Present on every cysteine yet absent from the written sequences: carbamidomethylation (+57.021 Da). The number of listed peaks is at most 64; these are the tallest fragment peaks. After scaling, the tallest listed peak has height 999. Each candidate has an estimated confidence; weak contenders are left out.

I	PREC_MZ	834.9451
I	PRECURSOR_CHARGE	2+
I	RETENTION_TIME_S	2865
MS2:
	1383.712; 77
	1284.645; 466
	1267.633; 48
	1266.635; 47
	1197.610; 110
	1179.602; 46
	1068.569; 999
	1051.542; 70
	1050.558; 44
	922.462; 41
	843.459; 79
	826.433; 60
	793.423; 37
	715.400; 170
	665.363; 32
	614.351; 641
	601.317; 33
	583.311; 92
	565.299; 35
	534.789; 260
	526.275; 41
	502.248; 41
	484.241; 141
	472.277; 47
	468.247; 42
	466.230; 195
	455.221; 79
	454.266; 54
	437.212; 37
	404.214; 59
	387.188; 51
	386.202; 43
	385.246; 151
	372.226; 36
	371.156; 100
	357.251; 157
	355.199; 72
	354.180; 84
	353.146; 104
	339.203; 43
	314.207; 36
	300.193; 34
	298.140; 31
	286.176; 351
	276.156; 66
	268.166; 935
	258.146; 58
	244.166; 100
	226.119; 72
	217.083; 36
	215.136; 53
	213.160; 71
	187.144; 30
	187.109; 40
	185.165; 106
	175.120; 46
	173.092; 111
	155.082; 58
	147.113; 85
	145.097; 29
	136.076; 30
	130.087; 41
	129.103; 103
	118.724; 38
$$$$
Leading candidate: ATLVSEPQQTPLQEK - 99%
Mods: none; Monoisotopic mass: 1667.8730 Da; Precursor mass error: +1.6 ppm; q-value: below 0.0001; Taxon: Ectocarpus siliculosus; Residues the ladder does not order: A1-T2, P7-Q8, P11-L12
Peak annotations:
147.11  y1
276.16  y2
404.21  y3
614.35  y5
715.40  y6
843.46  y7
1068.57  y9
534.79  y9^2
1197.61  y10
1284.65  y11
1383.71  y12
173.09  b2
286.18  b3
385.25  b4
472.28  b5
601.32  b6
826.43  b8
129.10  y1-H2O
130.09  y1-NH3
258.15  y2-H2O
386.20  y3-H2O
387.19  y3-NH3
1050.56  y9-H2O
1051.54  y9-NH3
526.28  y9-NH3^2
1179.60  y10-H2O
1266.64  y11-H2O
155.08  b2-H2O
268.17  b3-H2O
454.27  b5-H2O
583.31  b6-H2O
145.10  a2
357.25  a4
185.17  internal LV-CO
187.11  internal VS
213.16  internal LV
217.08  internal SE
226.12  internal PQ
300.19  internal LVS
314.21  internal TLV
339.20  internal PLQ
354.18  internal PQQ
468.25  internal PLQE
665.36  internal PQQTPL
1267.63  y11-H2O M+1

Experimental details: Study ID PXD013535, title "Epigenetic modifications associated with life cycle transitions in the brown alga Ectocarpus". The specimen is from Ectocarpus siliculosus. The digest was prepared with trypsin. Data were collected with HCD fragmentation on Q Exactive HF-X.